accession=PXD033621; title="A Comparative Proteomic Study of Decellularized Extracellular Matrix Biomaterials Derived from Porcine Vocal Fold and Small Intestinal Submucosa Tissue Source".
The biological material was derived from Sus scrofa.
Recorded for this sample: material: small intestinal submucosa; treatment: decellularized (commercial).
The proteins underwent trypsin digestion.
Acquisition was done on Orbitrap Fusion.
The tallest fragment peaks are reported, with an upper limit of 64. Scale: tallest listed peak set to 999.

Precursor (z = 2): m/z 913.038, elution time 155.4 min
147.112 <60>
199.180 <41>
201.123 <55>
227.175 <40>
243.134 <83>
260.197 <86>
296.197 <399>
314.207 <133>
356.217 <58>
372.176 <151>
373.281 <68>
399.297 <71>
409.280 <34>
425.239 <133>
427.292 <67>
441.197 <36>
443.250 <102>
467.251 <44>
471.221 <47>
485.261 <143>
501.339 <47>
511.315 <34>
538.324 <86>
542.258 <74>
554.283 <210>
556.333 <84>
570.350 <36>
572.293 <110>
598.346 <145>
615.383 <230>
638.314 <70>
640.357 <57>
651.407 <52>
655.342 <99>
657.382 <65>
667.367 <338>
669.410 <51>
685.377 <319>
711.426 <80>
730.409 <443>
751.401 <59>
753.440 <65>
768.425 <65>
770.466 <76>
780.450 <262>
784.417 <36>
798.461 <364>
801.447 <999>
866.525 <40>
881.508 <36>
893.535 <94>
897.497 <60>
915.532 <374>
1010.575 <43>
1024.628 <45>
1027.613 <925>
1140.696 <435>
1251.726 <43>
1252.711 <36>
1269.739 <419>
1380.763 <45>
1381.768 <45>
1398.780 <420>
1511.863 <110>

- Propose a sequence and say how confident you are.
  LSLLEELILADNQLLK - 99%

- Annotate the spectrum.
  147.112  y1
199.180  internal LL-CO
201.123  b2
227.175  internal LL
243.134  internal LE
260.197  y2
296.197  b3-H2O
314.207  b3
356.217  internal LLE
372.176  internal LEE
373.281  y3
399.297  a4
409.280  b4-H2O
427.292  b4
443.250  internal SLLE
471.221  internal DNQL
485.261  internal LLEE
501.339  y4
538.324  b5-H2O
556.333  b5
615.383  y5
657.382  a6
667.367  b6-H2O
685.377  b6
730.409  y6
770.466  a7
780.450  b7-H2O
784.417  y7-NH3
798.461  b7
801.447  y7
893.535  b8-H2O
897.497  y8-NH3
1024.628  b9
1027.613  y9
1140.696  y10
1251.726  y11-H2O
1252.711  y11-NH3
1269.739  y11
1380.763  y12-H2O
1381.768  y12-NH3
1398.780  y12
1511.863  y13

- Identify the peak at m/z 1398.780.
  Ion: y12. m/z: 1398.780. Corresponds to the last 12 residues (EELILADNQLLK), charge 1+.